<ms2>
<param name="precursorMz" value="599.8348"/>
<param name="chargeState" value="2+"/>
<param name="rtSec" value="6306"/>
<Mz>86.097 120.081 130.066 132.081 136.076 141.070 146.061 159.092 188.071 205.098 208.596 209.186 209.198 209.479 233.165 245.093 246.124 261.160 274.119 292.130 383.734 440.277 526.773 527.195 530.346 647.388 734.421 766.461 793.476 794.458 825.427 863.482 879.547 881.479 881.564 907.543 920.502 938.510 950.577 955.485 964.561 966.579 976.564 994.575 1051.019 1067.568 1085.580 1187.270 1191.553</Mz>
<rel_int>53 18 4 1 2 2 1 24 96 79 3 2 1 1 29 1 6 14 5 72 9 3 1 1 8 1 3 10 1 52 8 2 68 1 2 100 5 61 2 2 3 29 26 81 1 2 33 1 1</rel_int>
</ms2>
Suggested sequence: IFIRTYLSW (confidence 99%)
Modified residues: none
Precursor mass error: +0.3 ppm
Cleavages seen: 7 of 8
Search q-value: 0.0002
Precursor neutral mass: 1197.655 Da
Annotation: 86.097 [immonium L/I]; 120.081 [immonium F]; 136.076 [immonium Y]; 159.092 [immonium W]; 205.098 [y1]; 233.165 [a2]; 261.160 [b2]; 274.119 [y2-H2O]; 292.130 [y2]; 530.346 [b4]; 766.461 [a6]; 794.458 [b6]; 825.427 [y6]; 879.547 [a7]; 907.543 [b7]; 920.502 [y7-H2O]; 938.510 [y7]; 966.579 [a8]; 976.564 [b8-H2O]; 994.575 [b8]; 1067.568 [y8-H2O]; 1085.580 [y8]

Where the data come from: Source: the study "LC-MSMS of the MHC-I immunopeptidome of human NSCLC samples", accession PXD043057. The sample is from Homo sapiens. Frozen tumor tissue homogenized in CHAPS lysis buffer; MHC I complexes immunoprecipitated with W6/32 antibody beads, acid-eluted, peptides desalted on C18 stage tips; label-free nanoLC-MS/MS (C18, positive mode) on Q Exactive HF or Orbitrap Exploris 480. Sample conditions: material: lung tumor tissue; clinical group: non-small cell lung carcinoma; extract: MHC class I immunoprecipitation (W6/32), eluted peptides. Enzyme field: none; sample not digested.